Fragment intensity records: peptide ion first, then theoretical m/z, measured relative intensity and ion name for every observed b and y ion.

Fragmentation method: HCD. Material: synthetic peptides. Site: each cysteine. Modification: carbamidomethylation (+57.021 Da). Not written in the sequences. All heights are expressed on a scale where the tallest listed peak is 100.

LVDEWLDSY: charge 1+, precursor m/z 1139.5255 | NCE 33
182.0812/7.0 [y1]
213.1598/34.0 [b2]
269.1132/16.0 [y2]
328.1867/75.0 [b3]
384.1401/7.0 [y3]
457.2293/100.0 [b4]
497.2242/4.0 [y4]
643.3086/75.0 [b5]
683.3035/8.0 [y5]
756.3926/37.0 [b6]
871.4196/10.0 [b7]
958.4517/4.0 [b8]

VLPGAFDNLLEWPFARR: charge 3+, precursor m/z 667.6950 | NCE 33
175.1190/16.0 [y1]
213.1598/10.0 [b2]
323.6928/5.0 [y5²⁺]
416.7325/14.0 [y6²⁺]
481.2538/2.0 [y7²⁺]
537.7958/5.0 [y8²⁺]
549.3256/1.0 [y4]
594.3378/6.0 [y9²⁺]
646.3784/10.0 [y5]
651.3593/51.0 [y10²⁺]
700.3665/2.0 [b7]
708.8727/20.0 [y11²⁺]
782.4070/26.0 [y12²⁺]
817.9255/30.0 [y13²⁺]
832.4576/10.0 [y6]
846.4363/100.0 [y14²⁺]
894.9626/68.0 [y15²⁺]
961.5002/3.0 [y7]
1074.5844/3.0 [y8]
1301.7113/1.0 [y10]

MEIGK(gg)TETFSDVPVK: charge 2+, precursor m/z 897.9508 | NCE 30
147.1128/23.0 [y1]
246.1812/4.0 [y2]
261.0904/66.0 [b2]
343.2340/100.0 [y3]
374.1744/9.0 [b3]
431.1959/5.0 [b4]
442.3024/29.0 [y4]
644.3614/18.0 [y6]
673.3338/21.0 [b5]
682.8564/16.0 [y11²⁺]
711.3672/14.0 [y12²⁺]
767.9092/32.0 [y13²⁺]
774.3815/6.0 [b6]
775.3638/6.0 [b13²⁺]
791.4298/13.0 [y7]
832.4305/6.0 [y14²⁺]
892.4775/24.0 [y8]
1021.5201/31.0 [y9]
1122.5677/77.0 [y10]
1364.7056/11.0 [y11]
1421.7271/37.0 [y12]
1452.6675/7.0 [b12]

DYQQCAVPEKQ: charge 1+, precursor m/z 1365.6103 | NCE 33
147.0764/2.0 [y1]
275.1714/28.0 [y2]
279.0975/6.0 [b2]
404.2140/4.0 [y3]
407.1561/14.0 [b3]
501.2667/100.0 [y4]
535.2147/15.0 [b4]
600.3351/11.0 [y5]
671.3723/4.0 [y6]
695.2454/13.0 [b5]
766.2825/19.0 [b6]
831.4029/4.0 [y7]
865.3509/9.0 [b7]
959.4615/2.0 [y8]
1250.5834/1.0 [y10]

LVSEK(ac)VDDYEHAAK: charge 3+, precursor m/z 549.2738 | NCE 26
147.1128/2.0 [y1]
213.1598/15.0 [b2]
218.1499/2.0 [y2]
289.1870/2.0 [y3]
359.6796/1.0 [y6²⁺]
426.2459/3.0 [y4]
474.7065/2.0 [y8²⁺]
524.2407/3.0 [y9²⁺]
555.2885/2.0 [y5]
599.3399/1.0 [b5]
609.2935/20.0 [y10²⁺]
673.8148/5.0 [y11²⁺]
717.3308/100.0 [y12²⁺]
718.3519/6.0 [y6]
766.8650/15.0 [y13²⁺]
833.3788/4.0 [y7]
948.4058/16.0 [y8]
1047.4741/12.0 [y9]
1217.5797/3.0 [y10]